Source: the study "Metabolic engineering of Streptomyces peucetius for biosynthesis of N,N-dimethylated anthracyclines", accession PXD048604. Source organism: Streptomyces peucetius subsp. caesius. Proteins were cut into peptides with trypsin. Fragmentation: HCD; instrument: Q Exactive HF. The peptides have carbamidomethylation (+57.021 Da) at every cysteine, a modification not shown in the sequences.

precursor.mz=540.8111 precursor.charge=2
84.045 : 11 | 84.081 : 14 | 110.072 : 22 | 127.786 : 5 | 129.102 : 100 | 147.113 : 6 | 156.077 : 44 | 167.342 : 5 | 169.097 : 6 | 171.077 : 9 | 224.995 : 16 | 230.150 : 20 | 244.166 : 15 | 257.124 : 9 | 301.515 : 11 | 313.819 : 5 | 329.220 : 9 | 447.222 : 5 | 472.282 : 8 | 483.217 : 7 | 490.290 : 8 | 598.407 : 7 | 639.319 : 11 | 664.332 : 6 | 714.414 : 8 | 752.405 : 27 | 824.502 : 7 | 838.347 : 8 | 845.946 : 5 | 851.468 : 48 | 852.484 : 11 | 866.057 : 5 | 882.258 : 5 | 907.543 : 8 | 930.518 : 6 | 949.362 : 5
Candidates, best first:
1. TKVLRPETH (0.99)
PTMs: none | Precursor error: -1.0 ppm | Backbone bonds with an ion: 7 of 8 | Species: Streptomyces peucetius | Observed mass: 1079.608 Da
Peak annotations: 84.045 -> imm(E-H2O), 84.081 -> imm(K-NH3), 110.072 -> imm(H), 156.077 -> y1, 230.150 -> b2, 257.124 -> y2, 329.220 -> b3, 483.217 -> y4, 490.290 -> y8^2, 598.407 -> b5, 639.319 -> y5, 752.405 -> y6, 824.502 -> b7, 851.468 -> y7, 907.543 -> b8-H2O